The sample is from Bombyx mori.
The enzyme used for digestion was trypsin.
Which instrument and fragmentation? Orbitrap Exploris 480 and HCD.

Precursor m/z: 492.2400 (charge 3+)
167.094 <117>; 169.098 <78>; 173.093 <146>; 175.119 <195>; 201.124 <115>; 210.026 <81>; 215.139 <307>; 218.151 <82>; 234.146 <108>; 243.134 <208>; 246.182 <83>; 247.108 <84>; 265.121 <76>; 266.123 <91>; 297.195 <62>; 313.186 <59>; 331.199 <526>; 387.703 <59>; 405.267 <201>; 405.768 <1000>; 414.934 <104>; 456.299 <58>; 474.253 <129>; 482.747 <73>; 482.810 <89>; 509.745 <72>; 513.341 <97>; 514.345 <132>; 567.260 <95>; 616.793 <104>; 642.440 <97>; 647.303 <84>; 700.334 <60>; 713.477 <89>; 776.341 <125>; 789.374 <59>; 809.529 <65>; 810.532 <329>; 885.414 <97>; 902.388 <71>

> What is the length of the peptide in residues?
Residues: 13.

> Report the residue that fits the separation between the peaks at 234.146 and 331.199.
Spacing 97.053 -> proline (P), residue mass 97.053.

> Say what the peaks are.
y2 234.146
y3 331.199
y6 647.303
y7 776.341
y9++ 509.745
y10++ 567.260
y11++ 616.793
b2 243.134
y3-H2O 313.186
a2 215.139

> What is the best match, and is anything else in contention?
#1 IEVDNKENSDPSK (confidence 99%)

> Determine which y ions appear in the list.
y2, y3, y6, y7, y9, y10 and y11.